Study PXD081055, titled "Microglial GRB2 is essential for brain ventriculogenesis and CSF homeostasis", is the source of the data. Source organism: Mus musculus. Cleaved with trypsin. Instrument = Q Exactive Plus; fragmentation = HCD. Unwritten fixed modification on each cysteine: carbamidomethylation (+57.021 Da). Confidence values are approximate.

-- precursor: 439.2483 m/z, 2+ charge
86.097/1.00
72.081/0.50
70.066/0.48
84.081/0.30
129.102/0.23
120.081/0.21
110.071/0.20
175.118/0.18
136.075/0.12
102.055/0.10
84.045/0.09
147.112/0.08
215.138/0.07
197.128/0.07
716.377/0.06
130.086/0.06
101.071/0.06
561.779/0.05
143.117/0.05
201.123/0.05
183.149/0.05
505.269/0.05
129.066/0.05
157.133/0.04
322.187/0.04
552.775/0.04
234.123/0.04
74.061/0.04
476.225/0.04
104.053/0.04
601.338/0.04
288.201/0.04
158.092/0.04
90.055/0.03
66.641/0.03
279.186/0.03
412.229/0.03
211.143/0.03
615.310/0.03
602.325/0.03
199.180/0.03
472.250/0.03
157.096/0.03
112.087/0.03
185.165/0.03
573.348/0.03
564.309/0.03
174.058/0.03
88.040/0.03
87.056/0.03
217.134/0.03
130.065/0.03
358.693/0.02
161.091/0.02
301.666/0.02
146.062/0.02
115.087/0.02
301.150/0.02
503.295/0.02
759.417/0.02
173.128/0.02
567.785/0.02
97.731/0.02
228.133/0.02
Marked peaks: 84.045 -> immonium Q-NH3 | 84.081 -> immonium K-NH3 | 86.097 -> immonium L/I | 88.040 -> immonium D | 101.071 -> immonium Q | 112.087 -> immonium R-NH3 | 120.081 -> immonium F | 158.092 -> y1-NH3+ | 175.118 -> y1+ | 288.201 -> y2+ | 301.666 -> y5++ | 602.325 -> y5+
ID: KFDAQLR
Confidence: leaning, 75%
Neutral mass: 876.482 Da